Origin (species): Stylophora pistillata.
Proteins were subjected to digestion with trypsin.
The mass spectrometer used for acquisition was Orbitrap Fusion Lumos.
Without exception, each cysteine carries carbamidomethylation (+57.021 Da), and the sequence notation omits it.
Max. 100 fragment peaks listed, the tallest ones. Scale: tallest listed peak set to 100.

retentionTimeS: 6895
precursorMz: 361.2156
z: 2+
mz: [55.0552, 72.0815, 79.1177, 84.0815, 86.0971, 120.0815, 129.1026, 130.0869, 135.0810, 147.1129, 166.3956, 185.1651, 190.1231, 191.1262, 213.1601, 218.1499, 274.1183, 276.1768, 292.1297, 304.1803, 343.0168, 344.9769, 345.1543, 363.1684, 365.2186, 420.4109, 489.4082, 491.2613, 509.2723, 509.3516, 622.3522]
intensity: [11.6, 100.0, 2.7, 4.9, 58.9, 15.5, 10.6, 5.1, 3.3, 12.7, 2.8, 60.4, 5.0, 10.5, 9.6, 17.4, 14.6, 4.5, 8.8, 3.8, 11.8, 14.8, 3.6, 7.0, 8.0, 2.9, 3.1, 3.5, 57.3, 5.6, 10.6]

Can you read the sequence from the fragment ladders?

At charge 2+, a precursor m/z of 361.2156 gives a neutral mass of 720.417 Da.

With water plus a proton (19.018) as the starting point, the y ladder from the C-terminus reads:
y1 147.1129: +128.0951 = K
y2 218.1499: +71.0370 = A
y3 365.2186: +147.0687 = F
y5 509.2723: +144.0537 = possibly G + S
y6 622.3522: +113.0799 = L/I
What is left from the last y ion to MH+: 99.07 = V

Result: VL[144.0537]FAK, incomplete where a mass is shown. Leu and Ile weigh the same, so both are written L.

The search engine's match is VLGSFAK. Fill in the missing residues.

- GS: calculated 144.053, observed 144.0537
The peptide's calculated mass is 720.417 Da.

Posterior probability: 98%
Ion assignments: 72.0815 is immonium V, 84.0815 is immonium K-NH3, 86.0971 is immonium L/I, 120.0815 is immonium F, 129.1026 is y1-H2O, 130.0869 is y1-NH3, 147.1129 is y1, 185.1651 is a2, 213.1601 is b2, 218.1499 is y2, 274.1183 is internal-GSF-H2O, 292.1297 is internal-GSF, 363.1684 is internal-GSFA, 365.2186 is y3, 491.2613 is y5-H2O, 509.2723 is y5, 622.3522 is y6